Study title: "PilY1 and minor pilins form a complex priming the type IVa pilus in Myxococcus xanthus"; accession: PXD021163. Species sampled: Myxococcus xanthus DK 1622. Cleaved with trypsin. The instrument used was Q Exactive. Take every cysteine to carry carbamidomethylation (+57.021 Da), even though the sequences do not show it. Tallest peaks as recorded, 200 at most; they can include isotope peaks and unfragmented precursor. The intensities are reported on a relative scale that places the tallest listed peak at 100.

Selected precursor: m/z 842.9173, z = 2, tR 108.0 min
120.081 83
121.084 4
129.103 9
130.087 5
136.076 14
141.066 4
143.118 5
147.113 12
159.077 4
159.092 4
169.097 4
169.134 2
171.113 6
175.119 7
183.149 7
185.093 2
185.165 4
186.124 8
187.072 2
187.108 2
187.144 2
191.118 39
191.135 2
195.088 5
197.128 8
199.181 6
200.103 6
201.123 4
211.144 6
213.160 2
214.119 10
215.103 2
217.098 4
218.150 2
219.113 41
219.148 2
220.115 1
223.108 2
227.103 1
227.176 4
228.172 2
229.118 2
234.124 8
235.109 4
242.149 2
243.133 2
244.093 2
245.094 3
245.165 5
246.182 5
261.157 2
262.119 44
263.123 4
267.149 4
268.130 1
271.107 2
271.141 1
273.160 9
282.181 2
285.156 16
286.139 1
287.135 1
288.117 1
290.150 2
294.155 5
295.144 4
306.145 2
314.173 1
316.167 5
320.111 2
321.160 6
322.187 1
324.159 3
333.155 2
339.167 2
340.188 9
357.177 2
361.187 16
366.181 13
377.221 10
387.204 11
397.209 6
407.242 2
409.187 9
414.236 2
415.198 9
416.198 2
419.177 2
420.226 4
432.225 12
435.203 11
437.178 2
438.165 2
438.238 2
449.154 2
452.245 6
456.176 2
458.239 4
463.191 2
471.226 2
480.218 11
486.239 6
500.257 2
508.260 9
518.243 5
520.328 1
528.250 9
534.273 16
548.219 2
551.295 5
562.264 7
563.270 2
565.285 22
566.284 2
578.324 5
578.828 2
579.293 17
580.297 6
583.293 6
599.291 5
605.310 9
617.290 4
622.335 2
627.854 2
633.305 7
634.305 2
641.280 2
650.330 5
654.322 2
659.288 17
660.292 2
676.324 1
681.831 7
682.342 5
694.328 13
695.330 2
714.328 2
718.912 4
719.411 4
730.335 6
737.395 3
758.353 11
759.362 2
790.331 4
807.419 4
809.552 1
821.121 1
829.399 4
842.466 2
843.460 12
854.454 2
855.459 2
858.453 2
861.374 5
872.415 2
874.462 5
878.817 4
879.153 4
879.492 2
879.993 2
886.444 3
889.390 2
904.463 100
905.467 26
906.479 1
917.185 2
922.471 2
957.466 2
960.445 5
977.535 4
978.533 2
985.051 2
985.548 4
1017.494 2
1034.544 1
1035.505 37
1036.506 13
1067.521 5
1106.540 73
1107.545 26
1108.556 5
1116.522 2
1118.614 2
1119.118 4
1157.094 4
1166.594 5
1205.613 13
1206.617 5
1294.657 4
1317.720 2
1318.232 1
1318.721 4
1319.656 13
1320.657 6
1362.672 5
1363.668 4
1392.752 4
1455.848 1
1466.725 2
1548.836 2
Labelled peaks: 147.113 y1 +K, 246.182 y2 +V, 377.221 y3 +M, 508.260 y4 +M, 565.285 y5 +G, 694.328 y6 +E, 807.419 y7 +L, 904.463 y8 +P, 1035.505 y9 +M, 1106.540 y10 +A, 1205.613 y11 +V, 1319.656 y12 +N, 1466.725 y13 +F, 219.113 b2 +AF, 366.181 b3 +F, 579.293 b5 +NV, 650.330 b6 +A, 129.103 y1-H2O, 130.087 y1-NH3, 228.172 y2-H2O, 1017.494 y9-H2O, 562.264 b5-NH3, 633.305 b6-NH3, 191.118 a2, 551.295 a5, 622.335 a6, 143.118 internal-VA-CO, 159.077 internal-EG-CO, 171.113 internal-VA, 183.149 internal-PL-CO, 186.124 internal-NV-CO, 187.072 internal-EG, 211.144 internal-PL, 214.119 internal-NV, 234.124 internal-FN-CO, 243.133 internal-LE, 262.119 internal-FN, 267.149 internal-FF-CO, 285.156 internal-NVA, 295.144 internal-FF, 320.111 internal-GMM, 340.188 internal-PLE, 361.187 internal-FNV, 397.209 internal-PLEG, 409.187 internal-FFN, 416.198 internal-NVAM, 419.177 internal-GMMV, 432.225 internal-FNVA, 449.154 internal-EGMM, 471.226 internal-MPLE, 528.250 internal-PLEGM, 659.288 internal-PLEGMM, 120.081 imm(F), 121.084 imm(F) isotope, 220.115 b2 isotope, 263.123 internal-FN isotope, 563.270 b5-NH3 isotope, 566.284 y5 isotope, 580.297 b5 isotope, 634.305 b6-NH3 isotope, 660.292 internal-PLEGMM isotope, 695.330 y6 isotope, 905.467 y8 isotope, 906.479 y8 2nd isotope, 1036.506 y9 isotope, 1107.545 y10 isotope, 1108.556 y10 2nd isotope, 1206.617 y11 isotope, 1320.657 y12 isotope
Call: AFFNVAMPLEGMMVK [confident]
Mods: none
Calculated mass: 1683.8187 Da
Precursor error: +0.8 ppm
Intensity explained: 64%
Backbone bonds with an ion: 13 of 14
Source protein: TonB-dependent receptor (MXAN_5726, Q1D0F9)
Position in protein: 174-188
Protein's organism: Myxococcus xanthus
Observed mass: 1683.820 Da
Residues whose order the peaks leave open: A1-F2